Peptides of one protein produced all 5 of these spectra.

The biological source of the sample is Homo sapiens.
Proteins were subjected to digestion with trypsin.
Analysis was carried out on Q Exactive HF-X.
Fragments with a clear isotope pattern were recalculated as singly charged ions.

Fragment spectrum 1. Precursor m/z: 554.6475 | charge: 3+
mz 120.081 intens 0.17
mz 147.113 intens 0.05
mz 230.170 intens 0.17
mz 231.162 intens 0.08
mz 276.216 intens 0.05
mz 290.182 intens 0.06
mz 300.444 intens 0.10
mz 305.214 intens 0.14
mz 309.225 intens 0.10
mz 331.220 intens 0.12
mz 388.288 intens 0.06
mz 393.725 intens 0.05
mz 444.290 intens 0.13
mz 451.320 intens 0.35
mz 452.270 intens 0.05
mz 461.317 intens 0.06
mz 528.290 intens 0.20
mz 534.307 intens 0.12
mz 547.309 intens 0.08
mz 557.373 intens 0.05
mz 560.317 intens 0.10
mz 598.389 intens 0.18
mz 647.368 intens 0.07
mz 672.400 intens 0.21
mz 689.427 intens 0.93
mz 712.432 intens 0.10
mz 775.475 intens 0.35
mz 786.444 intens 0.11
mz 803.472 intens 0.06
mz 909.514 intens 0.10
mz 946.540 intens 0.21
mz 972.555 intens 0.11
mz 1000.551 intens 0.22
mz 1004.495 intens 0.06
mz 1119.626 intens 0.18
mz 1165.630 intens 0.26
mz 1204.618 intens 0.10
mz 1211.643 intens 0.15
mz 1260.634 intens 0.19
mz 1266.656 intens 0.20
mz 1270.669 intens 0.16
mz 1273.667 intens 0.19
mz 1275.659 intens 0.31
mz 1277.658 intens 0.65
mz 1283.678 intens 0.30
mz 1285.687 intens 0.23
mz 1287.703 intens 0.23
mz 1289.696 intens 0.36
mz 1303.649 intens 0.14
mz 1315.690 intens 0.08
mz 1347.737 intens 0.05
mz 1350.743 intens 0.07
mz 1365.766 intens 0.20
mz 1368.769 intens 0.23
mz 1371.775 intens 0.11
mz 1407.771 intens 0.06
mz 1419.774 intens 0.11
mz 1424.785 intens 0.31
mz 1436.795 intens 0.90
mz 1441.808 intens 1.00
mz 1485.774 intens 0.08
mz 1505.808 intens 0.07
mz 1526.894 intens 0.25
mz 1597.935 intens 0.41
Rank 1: (tmtpro)-RLDNM(ox)NFK(tmtpro) 0.99
Annotated peaks: b3 (689.427); y1 (451.320); a4 (775.475); b6-CH4SO (1000.551); b3-NH3 (672.400); y2 (598.389); imm F (120.081); tag ion (305.214); b4-NH3 (786.444); y3 (712.432); y5-CH4SO (909.514); b1++ (231.162); b4 (803.472); b1 (461.317); b2-NH3 (557.373); b4-NH3++ (393.725)

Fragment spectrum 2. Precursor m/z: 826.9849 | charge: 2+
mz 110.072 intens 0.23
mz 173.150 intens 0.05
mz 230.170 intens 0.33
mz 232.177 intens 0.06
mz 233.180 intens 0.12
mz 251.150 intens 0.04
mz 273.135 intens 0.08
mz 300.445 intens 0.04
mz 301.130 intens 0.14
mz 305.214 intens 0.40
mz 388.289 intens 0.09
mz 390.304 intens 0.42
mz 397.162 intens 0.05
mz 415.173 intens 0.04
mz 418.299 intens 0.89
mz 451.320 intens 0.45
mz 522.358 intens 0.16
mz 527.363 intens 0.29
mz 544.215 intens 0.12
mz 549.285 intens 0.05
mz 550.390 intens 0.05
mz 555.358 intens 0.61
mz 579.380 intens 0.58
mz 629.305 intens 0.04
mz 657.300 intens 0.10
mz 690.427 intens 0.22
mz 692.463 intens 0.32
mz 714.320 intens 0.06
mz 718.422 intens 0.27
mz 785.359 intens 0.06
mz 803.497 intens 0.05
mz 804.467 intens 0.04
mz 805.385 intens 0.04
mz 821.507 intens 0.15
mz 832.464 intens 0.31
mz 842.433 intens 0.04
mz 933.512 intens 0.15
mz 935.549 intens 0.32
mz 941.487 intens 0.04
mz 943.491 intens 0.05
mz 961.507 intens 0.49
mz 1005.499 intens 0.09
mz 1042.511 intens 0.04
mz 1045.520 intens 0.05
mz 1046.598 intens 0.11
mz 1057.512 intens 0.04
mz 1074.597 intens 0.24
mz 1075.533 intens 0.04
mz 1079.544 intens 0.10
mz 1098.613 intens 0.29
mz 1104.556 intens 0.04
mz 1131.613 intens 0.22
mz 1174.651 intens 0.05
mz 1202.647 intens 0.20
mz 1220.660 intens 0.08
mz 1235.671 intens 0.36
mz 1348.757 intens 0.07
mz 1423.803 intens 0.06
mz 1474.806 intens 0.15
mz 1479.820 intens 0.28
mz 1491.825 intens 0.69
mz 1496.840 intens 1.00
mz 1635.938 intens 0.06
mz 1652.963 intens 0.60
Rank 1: (tmtpro)-LHYNELGAK(tmtpro) 0.99
Annotated peaks: b1 (418.299); b2 (555.358); prec (1652.963); y3 (579.380); b5 (961.507); y1 (451.320); a1 (390.304); tag ion (305.214); y8 (1235.671); y6 (935.549); y4 (692.463); b4 (832.464); y7 (1098.613); a2 (527.363); b3 (718.422); b6 (1074.597); imm H (110.072); a3 (690.427); b7 (1131.613); b8 (1202.647); y2 (522.358); a5 (933.512); y5 (821.507); int(HY) (301.130); int(HYNE) (544.215); a6 (1046.598); int(HY-CO) (273.135); a8 (1174.651); y5-H2O (803.497); b5-H2O (943.491); int(HYN) (415.173); a4 (804.467)

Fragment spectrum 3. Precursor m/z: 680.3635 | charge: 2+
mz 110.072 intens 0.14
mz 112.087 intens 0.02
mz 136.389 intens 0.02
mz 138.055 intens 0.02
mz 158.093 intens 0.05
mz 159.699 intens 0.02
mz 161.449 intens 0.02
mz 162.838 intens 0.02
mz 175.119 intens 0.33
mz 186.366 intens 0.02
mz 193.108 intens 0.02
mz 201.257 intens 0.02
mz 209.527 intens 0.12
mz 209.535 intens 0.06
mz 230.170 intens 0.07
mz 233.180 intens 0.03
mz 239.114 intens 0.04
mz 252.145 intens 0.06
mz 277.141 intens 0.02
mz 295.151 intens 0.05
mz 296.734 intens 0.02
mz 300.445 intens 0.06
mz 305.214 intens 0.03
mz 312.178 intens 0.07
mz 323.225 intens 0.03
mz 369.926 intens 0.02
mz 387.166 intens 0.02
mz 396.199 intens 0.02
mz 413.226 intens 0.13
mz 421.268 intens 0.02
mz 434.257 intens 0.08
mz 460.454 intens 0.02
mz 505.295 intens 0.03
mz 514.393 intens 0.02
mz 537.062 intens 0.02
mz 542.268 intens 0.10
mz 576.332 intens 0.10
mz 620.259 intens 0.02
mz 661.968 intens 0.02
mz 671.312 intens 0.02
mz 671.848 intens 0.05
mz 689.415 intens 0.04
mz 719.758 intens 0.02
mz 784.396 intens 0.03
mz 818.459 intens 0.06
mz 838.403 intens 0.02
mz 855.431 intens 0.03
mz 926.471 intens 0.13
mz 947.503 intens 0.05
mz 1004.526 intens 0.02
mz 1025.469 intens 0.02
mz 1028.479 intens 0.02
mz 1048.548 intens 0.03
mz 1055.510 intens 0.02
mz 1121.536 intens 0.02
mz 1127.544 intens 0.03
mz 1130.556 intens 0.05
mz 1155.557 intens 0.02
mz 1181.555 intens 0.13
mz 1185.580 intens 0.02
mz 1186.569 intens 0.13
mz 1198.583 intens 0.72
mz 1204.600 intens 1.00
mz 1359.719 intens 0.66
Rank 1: (tmtpro)-EAALEETHR 0.99
Annotated peaks: prec (1359.719); y1 (175.119); imm H (110.072); y3 (413.226); y8 (926.471); b3 (576.332); y4 (542.268); b1 (434.257); y2 (312.178); b5 (818.459); y1-NH3 (158.093); y2-NH3 (295.151); prec-NH3++ (671.848); b6 (947.503); b4 (689.415); b7 (1048.548); y7 (855.431); b2 (505.295); tag ion (305.214); y6 (784.396); y5 (671.312); y3-NH3 (396.199); imm R-NH3 (112.087); y7-NH3 (838.403)

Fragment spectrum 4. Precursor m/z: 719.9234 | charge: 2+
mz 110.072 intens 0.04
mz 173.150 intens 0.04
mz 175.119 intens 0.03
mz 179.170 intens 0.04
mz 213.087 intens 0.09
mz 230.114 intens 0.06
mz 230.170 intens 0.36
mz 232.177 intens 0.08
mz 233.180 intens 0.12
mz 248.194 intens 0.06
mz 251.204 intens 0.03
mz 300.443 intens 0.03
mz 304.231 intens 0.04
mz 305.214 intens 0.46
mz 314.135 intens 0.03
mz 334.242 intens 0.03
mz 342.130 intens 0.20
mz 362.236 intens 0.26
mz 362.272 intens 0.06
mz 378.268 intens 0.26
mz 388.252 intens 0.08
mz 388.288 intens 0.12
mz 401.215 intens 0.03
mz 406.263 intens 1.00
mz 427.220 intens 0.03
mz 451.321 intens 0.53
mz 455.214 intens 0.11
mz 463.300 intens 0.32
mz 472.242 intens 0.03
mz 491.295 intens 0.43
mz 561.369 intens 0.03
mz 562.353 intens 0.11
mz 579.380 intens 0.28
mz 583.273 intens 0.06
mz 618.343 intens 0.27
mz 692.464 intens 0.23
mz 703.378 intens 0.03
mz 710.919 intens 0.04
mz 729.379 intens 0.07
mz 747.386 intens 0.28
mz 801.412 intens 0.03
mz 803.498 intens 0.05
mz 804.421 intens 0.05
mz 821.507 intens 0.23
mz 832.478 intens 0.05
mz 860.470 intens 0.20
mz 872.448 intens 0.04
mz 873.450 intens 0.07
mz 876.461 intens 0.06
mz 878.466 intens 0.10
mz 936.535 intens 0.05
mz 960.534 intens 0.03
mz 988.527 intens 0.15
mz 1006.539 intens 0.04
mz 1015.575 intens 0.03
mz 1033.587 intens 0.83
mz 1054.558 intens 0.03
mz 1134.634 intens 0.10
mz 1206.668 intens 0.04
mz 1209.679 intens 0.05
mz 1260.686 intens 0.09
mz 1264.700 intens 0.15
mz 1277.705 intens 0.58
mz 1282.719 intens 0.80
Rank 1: (tmtpro)-TPDELQK(tmtpro) 0.99
Annotated peaks: b1 (406.263); y6 (1033.587); y1 (451.321); tag ion (305.214); b4 (747.386); y2 (579.380); b3 (618.343); a1 (378.268); y3 (692.464); y4 (821.507); b5 (860.470); int(PDE) (342.130); b6 (988.527); y2-NH3 (562.353); int(PDEL) (455.214); int(PD) (213.087); b4-H2O (729.379); int(PDELQ) (583.273); y5 (936.535); a5 (832.478); y4-H2O (803.498); prec-H2O++ (710.919); a6 (960.534); y2-H2O (561.369); y6-H2O (1015.575)

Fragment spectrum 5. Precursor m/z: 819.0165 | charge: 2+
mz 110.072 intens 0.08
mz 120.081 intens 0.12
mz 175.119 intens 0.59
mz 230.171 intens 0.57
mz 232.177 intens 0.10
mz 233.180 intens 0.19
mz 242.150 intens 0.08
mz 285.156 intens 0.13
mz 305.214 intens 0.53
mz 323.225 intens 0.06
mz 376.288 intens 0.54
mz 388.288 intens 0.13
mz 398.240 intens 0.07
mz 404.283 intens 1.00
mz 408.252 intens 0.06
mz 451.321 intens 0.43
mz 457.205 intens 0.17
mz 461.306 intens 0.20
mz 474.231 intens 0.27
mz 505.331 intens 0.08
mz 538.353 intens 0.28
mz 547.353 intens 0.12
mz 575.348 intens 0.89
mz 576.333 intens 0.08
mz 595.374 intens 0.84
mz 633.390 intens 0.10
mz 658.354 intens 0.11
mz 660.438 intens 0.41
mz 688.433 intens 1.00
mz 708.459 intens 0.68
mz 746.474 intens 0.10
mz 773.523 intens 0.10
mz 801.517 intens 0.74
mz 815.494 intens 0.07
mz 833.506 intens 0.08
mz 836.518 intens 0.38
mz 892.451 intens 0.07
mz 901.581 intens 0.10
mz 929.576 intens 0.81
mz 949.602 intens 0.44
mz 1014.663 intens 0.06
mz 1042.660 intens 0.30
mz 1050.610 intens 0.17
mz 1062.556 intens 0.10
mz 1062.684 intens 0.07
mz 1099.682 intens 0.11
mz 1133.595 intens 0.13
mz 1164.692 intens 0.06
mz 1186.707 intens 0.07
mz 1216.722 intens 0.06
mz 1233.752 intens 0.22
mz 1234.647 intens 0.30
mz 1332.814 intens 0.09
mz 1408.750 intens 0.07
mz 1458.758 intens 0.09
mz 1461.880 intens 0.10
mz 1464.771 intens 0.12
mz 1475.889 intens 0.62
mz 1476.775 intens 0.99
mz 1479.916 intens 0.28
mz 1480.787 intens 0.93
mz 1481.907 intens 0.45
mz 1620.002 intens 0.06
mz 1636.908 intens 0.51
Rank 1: (tmtpro)-VGNILQLGSK(tmtpro) 0.99
Annotated peaks: b1 (404.283); b4 (688.433); b3 (575.348); y3 (595.374); b6 (929.576); b5 (801.517); y4 (708.459); a1 (376.288); tag ion (305.214); y6 (949.602); y1 (451.321); a4 (660.438); y5 (836.518); b7 (1042.660); y2 (538.353); y9 (1233.752); b2 (461.306); int(GNI) (285.156); a3 (547.353); b8 (1099.682); a5 (773.523); a6 (901.581); int(LQ) (242.150); b9 (1186.707); int(GNIL) (398.240); y7 (1062.684); a7 (1014.663); y9-NH3 (1216.722)

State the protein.
Dystrophin (DMD, P11532).